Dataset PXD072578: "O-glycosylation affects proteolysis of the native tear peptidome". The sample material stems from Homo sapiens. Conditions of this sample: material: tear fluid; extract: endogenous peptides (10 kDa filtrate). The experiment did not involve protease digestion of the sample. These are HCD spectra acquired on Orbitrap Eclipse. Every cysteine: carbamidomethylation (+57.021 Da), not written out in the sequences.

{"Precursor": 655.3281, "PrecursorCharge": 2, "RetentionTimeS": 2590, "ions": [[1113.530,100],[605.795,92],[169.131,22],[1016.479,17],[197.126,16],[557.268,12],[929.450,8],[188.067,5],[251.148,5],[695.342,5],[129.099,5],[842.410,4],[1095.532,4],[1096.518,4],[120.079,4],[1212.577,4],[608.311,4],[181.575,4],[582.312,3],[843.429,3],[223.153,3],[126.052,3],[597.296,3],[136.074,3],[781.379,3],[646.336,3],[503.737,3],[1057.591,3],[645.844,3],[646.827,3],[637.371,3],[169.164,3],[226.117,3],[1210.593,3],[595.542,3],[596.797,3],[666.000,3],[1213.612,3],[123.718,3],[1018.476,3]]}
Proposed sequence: VPPSSFSRFSQA
Probability correct: 99%
Could also be: n/a
Calculated mass: 1308.6463 Da; Precursor error: -3.5 ppm; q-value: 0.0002; Species: Homo sapiens; Precursor neutral mass: 1308.642 Da
Peak identities:
imm F 120.079
a2 169.131
b2 197.126
y10 2+ 557.268
y11-H2O 2+ 596.797
b6-H2O 597.296
y11 2+ 605.795
y5 608.311
parent-H2O 2+ 646.336
parent-NH3 2+ 646.827
y6 695.342
y7 842.410
y8 929.450
y9 1016.479
y10-H2O 1095.532
y10-NH3 1096.518
y10 1113.530
y11 1210.593